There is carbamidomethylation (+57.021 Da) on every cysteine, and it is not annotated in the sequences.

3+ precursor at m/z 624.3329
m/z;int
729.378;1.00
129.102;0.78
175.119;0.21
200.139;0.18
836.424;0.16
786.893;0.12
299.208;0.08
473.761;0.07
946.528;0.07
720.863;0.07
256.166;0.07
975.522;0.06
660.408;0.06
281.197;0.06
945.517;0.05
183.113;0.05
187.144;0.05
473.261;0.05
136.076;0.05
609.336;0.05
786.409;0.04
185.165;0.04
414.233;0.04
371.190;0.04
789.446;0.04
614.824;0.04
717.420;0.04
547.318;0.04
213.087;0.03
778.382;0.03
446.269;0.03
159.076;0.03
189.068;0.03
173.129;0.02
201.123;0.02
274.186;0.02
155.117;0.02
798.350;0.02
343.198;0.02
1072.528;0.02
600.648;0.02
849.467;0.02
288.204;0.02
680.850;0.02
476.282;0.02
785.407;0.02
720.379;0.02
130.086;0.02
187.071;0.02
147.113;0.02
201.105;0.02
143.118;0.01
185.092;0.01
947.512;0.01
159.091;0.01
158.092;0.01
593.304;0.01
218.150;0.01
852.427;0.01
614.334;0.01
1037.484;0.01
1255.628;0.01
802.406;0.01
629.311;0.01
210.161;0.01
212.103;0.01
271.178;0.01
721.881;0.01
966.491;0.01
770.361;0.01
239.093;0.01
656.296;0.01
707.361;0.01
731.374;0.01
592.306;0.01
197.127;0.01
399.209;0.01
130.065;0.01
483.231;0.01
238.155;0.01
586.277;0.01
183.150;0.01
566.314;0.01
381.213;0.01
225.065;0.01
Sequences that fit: {"AKVDPDNRWELASTLR": 0.99}
Elemental formula: C81H131N25O26
Calculated mass: 1869.9697 Da
Error: +3.8 ppm
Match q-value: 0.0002
Residues the ladder does not order: D6-N7, S13-T14
Explained peaks: y12^2+ (729.378) | y1 (175.119) | b2 (200.139) | y14^2+ (836.424) | y13^2+ (786.893) | b3 (299.208) | y12-NH3^2+ (720.863) | y8 (975.522) | y6 (660.408) | b3-H2O (281.197) | b2-NH3 (183.113) | b4 (414.233) | y7 (789.446) | y10-NH3^2+ (614.824) | y5 (547.318) | int DP (213.087) | y13-NH3^2+ (778.382) | int AS (159.076) | int PDNRWE (798.350) | int KVD (343.198) | y15^3+ (600.648) | y2 (288.204) | y11^2+ (680.850) | y4 (476.282) | y12-H2O^2+ (720.379) | int DP-CO (185.092) | W immonium (159.091) | y1-NH3 (158.092) | y10-H2O^2+ (614.334) | y2-NH3 (271.178) | int PDNR (483.231) | y9^2+ (566.314)

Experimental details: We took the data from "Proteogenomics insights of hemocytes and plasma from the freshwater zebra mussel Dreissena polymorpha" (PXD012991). Species of origin: Dreissena polymorpha. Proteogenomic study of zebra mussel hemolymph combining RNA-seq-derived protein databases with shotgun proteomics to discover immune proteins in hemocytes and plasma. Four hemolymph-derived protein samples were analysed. Proteins were digested with trypsin. MS/MS acquired on Q Exactive.